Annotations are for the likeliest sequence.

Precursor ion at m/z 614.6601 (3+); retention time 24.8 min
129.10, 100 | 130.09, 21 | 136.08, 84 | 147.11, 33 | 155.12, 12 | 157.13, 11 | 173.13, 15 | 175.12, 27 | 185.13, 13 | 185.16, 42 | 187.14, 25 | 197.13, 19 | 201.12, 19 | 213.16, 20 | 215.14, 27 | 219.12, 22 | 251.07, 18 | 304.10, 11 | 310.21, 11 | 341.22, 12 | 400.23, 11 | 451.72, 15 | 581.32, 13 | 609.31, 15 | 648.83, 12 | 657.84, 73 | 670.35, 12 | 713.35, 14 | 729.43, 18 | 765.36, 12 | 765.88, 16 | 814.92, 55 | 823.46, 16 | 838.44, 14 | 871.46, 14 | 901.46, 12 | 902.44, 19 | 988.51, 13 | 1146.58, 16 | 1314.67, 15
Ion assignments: 129.10 (y1-H2O) | 130.09 (y1-NH3) | 147.11 (y1) | 187.14 (a2) | 197.13 (b2-H2O) | 215.14 (b2) | 310.21 (b3-H2O) | 609.31 (y12++) | 648.83 (y13-H2O++) | 657.84 (y13++) | 713.35 (y14-H2O++) | 729.43 (y6) | 901.46 (y8) | 988.51 (y9) | 1146.58 (y11) | 1314.67 (y13)
First choice: LTLAEPAGTSGDLRPSEK, probability 90%
Mods: none; Elemental formula: C78H132N22O29; Error: +2.9 ppm; Matched intensity: 46%; Backbone bonds with an ion: 8 of 17; Measured neutral mass: 1840.958 Da

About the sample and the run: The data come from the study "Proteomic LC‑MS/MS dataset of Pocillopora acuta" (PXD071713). Species of origin: Pocillopora acuta. Peptides were produced with trypsin as the protease. Acquisition details: instrument Q Exactive HF, fragmentation HCD.